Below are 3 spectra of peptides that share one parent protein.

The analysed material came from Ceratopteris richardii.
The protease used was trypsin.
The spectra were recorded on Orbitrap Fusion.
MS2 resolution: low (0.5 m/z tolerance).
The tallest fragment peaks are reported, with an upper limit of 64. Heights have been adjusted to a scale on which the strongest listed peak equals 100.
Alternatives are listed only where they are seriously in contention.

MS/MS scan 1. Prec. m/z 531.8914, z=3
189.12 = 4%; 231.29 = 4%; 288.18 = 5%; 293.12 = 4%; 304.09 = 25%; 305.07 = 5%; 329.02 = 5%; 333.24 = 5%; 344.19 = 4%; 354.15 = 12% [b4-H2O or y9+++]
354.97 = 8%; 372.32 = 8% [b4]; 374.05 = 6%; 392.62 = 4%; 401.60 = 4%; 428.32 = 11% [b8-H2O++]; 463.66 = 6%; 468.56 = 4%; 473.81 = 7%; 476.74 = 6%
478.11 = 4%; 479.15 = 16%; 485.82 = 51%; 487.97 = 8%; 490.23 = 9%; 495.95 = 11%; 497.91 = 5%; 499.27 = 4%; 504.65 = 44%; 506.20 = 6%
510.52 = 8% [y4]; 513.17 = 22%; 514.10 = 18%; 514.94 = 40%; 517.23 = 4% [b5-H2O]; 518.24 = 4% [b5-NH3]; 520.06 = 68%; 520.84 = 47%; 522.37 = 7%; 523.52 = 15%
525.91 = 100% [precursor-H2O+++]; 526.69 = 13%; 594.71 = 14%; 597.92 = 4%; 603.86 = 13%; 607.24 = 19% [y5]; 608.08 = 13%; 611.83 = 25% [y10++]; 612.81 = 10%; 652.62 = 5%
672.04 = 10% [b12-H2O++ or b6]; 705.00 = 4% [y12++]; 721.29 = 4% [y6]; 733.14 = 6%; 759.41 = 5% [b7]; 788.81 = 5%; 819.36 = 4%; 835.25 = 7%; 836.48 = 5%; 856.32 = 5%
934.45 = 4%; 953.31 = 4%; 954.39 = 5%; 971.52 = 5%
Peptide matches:
#1 QGGEYHSNNPEM[Oxidation]SK (prob. 0.99)

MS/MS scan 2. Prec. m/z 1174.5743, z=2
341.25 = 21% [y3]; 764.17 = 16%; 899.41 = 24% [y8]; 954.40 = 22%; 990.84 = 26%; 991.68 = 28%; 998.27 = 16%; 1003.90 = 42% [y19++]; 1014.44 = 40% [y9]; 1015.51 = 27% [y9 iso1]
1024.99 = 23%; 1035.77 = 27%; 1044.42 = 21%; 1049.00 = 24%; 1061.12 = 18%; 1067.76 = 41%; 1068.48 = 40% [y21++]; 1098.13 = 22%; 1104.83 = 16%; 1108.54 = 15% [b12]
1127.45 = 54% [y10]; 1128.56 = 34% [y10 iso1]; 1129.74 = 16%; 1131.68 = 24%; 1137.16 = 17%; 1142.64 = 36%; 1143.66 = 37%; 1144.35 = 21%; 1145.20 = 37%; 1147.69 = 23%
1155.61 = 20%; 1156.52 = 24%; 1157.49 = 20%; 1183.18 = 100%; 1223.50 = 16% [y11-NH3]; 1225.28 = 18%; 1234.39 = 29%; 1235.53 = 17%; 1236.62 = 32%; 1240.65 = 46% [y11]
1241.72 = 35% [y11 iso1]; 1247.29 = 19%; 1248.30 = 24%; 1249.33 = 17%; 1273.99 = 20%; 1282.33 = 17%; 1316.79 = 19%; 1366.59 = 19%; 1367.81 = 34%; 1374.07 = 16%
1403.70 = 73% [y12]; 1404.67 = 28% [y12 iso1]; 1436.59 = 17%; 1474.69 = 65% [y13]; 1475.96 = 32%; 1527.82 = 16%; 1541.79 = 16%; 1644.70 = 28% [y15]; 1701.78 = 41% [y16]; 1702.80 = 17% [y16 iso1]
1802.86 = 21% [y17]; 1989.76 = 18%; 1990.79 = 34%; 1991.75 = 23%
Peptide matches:
#1 NVGAGM[Oxidation]TGGLAYLLDEDNSLPPK (prob. 0.99)

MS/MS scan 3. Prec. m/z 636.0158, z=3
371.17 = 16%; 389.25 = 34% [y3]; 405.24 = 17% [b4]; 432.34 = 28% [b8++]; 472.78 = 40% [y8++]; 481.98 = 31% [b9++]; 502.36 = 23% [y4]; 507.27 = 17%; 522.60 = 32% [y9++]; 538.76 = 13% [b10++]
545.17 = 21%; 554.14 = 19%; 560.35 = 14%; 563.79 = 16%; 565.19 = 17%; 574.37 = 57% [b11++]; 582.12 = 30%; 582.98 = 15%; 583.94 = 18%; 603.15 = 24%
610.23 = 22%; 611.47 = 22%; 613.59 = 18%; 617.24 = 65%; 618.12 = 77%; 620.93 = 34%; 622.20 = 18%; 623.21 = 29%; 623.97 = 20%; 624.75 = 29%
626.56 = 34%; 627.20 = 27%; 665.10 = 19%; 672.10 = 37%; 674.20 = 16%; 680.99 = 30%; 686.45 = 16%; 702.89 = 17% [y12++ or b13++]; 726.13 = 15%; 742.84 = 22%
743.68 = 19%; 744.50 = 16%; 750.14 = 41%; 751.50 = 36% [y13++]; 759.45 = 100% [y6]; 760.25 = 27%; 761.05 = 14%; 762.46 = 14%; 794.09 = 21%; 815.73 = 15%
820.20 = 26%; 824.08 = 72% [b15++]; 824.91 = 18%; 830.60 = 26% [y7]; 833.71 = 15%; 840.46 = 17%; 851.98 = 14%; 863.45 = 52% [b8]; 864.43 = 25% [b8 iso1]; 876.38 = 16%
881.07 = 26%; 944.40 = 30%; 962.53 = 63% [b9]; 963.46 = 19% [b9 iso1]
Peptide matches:
#1 FGVTPTFLVNAEQLEIK (prob. 0.99)

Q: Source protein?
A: glutamate synthase (ferredoxin) (KP509_38G027700, A0A8T2Q2J3).